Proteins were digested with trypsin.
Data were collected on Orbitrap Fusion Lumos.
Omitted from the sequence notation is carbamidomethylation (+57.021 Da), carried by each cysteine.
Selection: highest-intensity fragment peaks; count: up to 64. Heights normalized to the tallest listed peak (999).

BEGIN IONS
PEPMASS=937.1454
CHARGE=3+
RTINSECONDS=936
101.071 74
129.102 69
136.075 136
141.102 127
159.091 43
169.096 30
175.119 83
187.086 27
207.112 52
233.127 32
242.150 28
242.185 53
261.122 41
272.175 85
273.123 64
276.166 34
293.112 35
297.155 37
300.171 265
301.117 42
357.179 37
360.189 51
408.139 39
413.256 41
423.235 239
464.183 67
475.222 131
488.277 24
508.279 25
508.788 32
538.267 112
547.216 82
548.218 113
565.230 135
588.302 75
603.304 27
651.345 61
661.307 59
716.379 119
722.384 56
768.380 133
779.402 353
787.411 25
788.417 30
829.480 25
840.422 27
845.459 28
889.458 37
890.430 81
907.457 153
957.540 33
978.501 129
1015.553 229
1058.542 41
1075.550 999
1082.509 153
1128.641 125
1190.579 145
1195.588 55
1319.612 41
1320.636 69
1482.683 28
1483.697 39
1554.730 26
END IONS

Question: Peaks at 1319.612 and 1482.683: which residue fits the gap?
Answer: The step is 163.071; tyrosine (Y) has residue mass 163.063 and matches it.

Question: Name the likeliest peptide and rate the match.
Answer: LWLKPYVDLQAYEDPAQGALDFTR
Conf.: 99%
Other contenders: n/a

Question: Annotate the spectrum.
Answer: 101.07 is immonium Q, 136.08 is immonium Y, 141.10 is internal PA-CO, 159.09 is immonium W, 169.10 is internal PA, 175.12 is y1, 242.15 is internal LQ, 242.19 is internal LK, 261.12 is y4-NH3^2, 272.18 is a2, 276.17 is y2, 293.11 is internal YE, 297.16 is internal PAQ, 300.17 is b2, 357.18 is internal DLQ, 360.19 is internal PYV, 408.14 is internal YED, 413.26 is b3, 423.24 is y3, 508.28 is b8^2, 538.27 is y4, 588.30 is internal PYVDL, 651.35 is y5, 722.38 is y6, 779.40 is y7, 889.46 is y8-H2O, 890.43 is y8-NH3, 907.46 is y8, 978.50 is y9, 1015.55 is b8, 1075.55 is y10, 1128.64 is b9, 1190.58 is y11, 1319.61 is y12, 1482.68 is y13, 1483.70 is y13 isotope

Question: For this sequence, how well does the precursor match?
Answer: The theoretical m/z is 937.1447, which gives an error of +0.7 ppm.